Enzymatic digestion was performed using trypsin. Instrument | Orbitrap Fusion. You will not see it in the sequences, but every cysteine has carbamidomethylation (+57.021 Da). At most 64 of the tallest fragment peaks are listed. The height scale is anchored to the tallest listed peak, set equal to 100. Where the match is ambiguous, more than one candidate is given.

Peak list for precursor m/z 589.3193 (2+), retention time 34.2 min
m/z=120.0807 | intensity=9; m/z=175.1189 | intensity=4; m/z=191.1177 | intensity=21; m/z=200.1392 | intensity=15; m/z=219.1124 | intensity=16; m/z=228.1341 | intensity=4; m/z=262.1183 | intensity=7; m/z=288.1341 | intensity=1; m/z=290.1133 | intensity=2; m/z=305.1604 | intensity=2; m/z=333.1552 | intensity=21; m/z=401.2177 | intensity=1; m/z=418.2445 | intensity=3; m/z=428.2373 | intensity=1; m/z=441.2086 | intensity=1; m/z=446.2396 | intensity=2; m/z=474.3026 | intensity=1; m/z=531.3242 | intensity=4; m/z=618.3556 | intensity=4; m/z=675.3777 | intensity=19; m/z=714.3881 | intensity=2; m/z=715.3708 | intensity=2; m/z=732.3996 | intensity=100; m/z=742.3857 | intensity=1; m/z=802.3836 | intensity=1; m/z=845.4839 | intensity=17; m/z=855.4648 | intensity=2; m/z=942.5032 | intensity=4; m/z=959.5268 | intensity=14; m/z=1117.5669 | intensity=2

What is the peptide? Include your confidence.
- AFNIGGSGSIVR - firm, 99%

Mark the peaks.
{"120.0807": "F immonium", "175.1189": "y1", "191.1177": "a2", "200.1392": "int. NI-28", "219.1124": "b2", "228.1341": "int. NI", "262.1183": "int. FN", "305.1604": "a3", "333.1552": "b3", "418.2445": "a4", "446.2396": "b4", "474.3026": "y4", "531.3242": "y5", "618.3556": "y6", "675.3777": "y7", "714.3881": "y8-18", "715.3708": "y8-17", "732.3996": "y8", "845.4839": "y9", "942.5032": "y10-17", "959.5268": "y10"}

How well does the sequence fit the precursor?
m/z (calc) = 589.3198; error = -0.9 ppm.

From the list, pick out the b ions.
b2, b3 and b4.

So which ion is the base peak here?
At m/z 732.3996 the ion is y8, which denotes the last 8 residues (GGSGSIVR), charge 1+.

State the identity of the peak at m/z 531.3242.
The peak at m/z 531.3242 is y5: the last 5 residues (GSIVR), charge 1+.